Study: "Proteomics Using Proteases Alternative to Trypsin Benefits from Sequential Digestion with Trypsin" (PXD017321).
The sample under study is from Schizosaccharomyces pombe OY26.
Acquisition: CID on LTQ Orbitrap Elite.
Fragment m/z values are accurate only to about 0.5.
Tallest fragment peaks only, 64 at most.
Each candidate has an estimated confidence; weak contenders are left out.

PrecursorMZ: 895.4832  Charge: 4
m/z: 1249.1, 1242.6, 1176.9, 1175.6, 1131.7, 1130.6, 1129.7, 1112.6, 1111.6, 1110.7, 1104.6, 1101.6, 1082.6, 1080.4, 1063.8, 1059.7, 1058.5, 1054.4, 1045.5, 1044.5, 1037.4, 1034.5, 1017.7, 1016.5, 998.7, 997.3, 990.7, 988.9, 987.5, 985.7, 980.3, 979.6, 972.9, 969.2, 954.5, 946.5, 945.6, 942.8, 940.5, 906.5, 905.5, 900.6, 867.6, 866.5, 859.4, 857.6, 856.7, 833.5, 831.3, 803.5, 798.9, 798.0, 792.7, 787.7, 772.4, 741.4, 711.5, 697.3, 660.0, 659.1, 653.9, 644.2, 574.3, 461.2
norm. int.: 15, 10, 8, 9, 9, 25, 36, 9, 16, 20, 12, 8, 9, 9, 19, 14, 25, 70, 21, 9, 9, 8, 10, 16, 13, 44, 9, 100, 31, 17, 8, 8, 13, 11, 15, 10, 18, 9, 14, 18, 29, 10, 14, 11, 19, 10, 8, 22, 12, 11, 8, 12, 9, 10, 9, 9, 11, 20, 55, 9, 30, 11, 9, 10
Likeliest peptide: DFESIAKYKPQDATTNPSLILAASKKPQYAALV [confident]
PTMs: none | Chemical formula: C163H260N40O50 | Mass error: +0.1 ppm | Intensity explained: 21% | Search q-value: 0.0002 | Source protein: Transaldolase (tal1, O42700) | Residues: 20-52 | Measured neutral mass: 3577.904 Da
Ion assignments: y10 = 1104.6; y11 = 1175.6; y18++ = 942.8; y24++ = 1249.1; b8 = 954.5; b9 = 1082.6; b14++ = 798.0; b16++ = 905.5; b19++ = 1054.4; b20++ = 1110.7; b4-H2O = 461.2; b5-H2O = 574.3; b20-H2O++ = 1101.6